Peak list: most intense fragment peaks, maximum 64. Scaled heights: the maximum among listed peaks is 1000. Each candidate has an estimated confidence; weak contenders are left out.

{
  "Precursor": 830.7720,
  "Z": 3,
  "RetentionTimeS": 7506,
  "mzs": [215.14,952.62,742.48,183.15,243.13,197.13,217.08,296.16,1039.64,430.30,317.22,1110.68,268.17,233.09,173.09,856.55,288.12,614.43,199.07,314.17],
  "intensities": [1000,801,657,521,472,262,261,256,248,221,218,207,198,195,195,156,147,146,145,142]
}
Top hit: EIATGSDLDVYSEASPLGAAILGLK, fairly confident
Theoretical neutral mass: 2489.2901 Da
Backbone bonds with an ion: 9 of 24
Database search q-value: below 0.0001
Measured neutral mass: 2489.294 Da
Residues the ladder does not order: E1-I2, T4-E13, P16-L17, G18-A19, A20-I21, G23-K25
Peak labels:
- int. AT, 173.09
- int. SE-H2O, 199.07
- a2, 215.14
- int. SE, 217.08
- b2, 243.13
- int. PLG, 268.17
- b3-H2O, 296.16
- b3, 314.17
- y3, 317.22
- y4, 430.30
- y6, 614.43
- y8, 742.48
- y10, 952.62
- y11, 1039.64
- y12, 1110.68

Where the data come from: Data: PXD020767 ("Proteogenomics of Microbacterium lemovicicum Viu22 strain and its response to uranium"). In terms of species, the sample is from Microbacterium sp. LEw-1055. Conditions of this sample: strain: Viu22. Protein cleavage by trypsin. Data acquired on Q Exactive HF.